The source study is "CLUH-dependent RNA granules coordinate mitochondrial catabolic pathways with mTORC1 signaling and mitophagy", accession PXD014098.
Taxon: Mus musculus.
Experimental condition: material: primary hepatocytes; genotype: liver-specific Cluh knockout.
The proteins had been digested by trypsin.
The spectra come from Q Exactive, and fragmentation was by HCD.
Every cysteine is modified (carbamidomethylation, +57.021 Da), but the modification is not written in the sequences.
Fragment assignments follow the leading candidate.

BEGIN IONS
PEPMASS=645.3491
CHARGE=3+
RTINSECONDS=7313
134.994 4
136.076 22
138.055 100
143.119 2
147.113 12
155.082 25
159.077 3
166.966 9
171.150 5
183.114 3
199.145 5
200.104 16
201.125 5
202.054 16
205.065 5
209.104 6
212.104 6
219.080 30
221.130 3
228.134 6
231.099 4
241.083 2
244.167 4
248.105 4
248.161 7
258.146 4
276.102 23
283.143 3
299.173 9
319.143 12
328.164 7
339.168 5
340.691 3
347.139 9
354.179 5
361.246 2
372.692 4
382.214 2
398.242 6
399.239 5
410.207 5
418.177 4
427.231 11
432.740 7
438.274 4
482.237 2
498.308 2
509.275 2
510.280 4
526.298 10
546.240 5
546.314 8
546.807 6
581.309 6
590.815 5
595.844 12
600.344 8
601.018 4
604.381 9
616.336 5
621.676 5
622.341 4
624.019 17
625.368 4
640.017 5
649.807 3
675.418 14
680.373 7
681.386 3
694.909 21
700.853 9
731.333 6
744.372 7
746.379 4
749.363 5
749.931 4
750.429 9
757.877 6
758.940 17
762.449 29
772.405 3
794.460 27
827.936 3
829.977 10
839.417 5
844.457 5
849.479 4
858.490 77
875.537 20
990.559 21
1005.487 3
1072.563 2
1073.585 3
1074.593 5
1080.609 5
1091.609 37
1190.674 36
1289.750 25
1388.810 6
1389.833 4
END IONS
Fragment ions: 147.113: y1 +K | 248.161: y2 +T | 361.246: y3 +L | 604.381: y5 +SR | 675.418: y6 +A | 762.449: y7 +S | 875.537: y8 +L | 438.274: y8²⁺ | 990.559: y9 +D | 1091.609: y10 +T | 546.314: y10²⁺ | 1190.674: y11 +V | 595.844: y11²⁺ | 1289.750: y12 +V | 1388.810: y13 +V | 694.909: y13²⁺ | 758.940: y14²⁺ +Q | 794.460: y15²⁺ +A | 829.977: y16²⁺ +A | 858.490: y17²⁺ +G | 621.676: y18³⁺ +M[Oxidation] | 219.080: b2 +AM[Oxidation] | 276.102: b3 +G | 347.139: b4 +A | 418.177: b5 +A | 546.240: b6 +Q | 744.372: b8 +VV | 749.931: y14-H2O²⁺ | 750.429: y14-NH3²⁺ | 849.479: y17-H2O²⁺ | 155.082: b2-CH4SO | 212.104: b3-CH4SO | 283.143: b4-CH4SO | 354.179: b5-CH4SO | 482.237: b6-CH4SO | 581.309: b7-CH4SO | 680.373: b8-CH4SO | 248.105: a3 | 319.143: a4 | 624.019: precursor-CH4SO³⁺ | 159.077: int SA | 171.150: int VV-CO | 183.114: int VT-H2O | 199.145: int VV | 200.104: int AQ | 201.125: int VT | 205.065: int M[Oxidation]G | 228.134: int QV | 299.173: int AQV | 328.164: int GAAQ | 398.242: int AQVV
Putative peptide: AM[Oxidation]GAAQVVVTDLSASRLTK
Estimated confidence: 99%
Molecular formula: C81H144N24O28S
Precursor error: -2.5 ppm
Bonds covered: 17 of 18
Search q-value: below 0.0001
Protein: Sorbitol dehydrogenase (Sord, Q64442)
Position in protein: 194-212
Order taken from the database: S15-R16